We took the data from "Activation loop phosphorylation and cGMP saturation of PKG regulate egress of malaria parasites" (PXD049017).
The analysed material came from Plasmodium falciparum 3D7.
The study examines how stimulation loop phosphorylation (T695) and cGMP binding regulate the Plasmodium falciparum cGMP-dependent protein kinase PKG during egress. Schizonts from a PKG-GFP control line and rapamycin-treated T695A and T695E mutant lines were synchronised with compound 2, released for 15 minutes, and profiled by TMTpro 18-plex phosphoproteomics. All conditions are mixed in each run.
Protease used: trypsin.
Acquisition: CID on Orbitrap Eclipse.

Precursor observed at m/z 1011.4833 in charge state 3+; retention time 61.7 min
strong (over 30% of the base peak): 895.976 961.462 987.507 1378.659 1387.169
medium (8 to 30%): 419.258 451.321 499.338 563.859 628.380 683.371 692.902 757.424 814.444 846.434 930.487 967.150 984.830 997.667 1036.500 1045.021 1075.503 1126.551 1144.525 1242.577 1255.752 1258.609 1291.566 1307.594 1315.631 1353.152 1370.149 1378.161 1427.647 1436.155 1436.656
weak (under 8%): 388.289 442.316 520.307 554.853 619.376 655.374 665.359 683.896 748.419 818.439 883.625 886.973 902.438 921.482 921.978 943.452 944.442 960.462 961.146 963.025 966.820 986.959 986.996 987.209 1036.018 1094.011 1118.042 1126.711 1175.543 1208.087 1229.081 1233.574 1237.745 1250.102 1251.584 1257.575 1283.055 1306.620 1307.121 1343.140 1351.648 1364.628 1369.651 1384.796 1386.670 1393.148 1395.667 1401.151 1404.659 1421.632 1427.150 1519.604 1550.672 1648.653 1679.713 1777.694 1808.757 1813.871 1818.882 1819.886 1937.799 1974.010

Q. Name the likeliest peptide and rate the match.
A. [+304.2071]-NTYYDNS[+79.9663]YNEEEENK[+304.2071]K[+304.2071]
Confidence: very strong, 99%

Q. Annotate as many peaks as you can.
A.
419.258	b1
442.316	y2^2
451.321	y1
499.338	y3^2
520.307	b2
554.853	y4-18^2
563.859	y4^2
619.376	y5-18^2
628.380	y5^2
655.374	a3
665.359	b3-18
683.371	b3
683.896	y6-18^2
692.902	y6^2
748.419	y7-18^2
757.424	y7^2
814.444	y8^2
818.439	a4
846.434	b4
883.625	y2
886.973	y9-18^2
895.976	y9^2
930.487	y10-98^2
943.452	b5-18
944.442	b5-17
961.462	b5
987.507	y11-98^2
997.667	y3
1036.500	y11^2
1045.021	y12-98^2
1075.503	b6
1094.011	y12^2
1126.551	y13-98^2
1126.711	y4
1144.525	b7-98
1175.543	y13^2
1208.087	y14-98^2
1237.745	y5-18
1242.577	b15-98^2
1255.752	y5
1258.609	y15-98^2
1283.055	b15-17^2
1291.566	b15^2
1307.594	y15^2
1384.796	y6
1421.632	b9-98
1519.604	b9
1550.672	b10-98
1648.653	b10
1679.713	b11-98
1777.694	b11
1808.757	b12-98
1937.799	b13-98
1974.010	y11-98

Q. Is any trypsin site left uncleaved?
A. No cut occurred after K15, so the count is 1.